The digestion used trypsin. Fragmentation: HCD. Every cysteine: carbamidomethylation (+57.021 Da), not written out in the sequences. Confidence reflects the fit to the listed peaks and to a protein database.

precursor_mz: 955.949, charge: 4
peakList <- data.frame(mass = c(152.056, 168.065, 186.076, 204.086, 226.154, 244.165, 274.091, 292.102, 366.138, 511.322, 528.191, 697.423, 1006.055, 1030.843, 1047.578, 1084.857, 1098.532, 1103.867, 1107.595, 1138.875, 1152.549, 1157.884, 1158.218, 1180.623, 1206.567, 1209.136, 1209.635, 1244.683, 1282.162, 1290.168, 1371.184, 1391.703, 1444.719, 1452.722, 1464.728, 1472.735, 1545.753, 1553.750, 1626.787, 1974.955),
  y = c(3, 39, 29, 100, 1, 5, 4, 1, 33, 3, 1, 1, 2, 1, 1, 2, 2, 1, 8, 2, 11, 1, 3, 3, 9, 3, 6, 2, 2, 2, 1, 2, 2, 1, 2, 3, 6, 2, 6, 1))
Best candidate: unassigned
Neutral mass: 3819.767 Da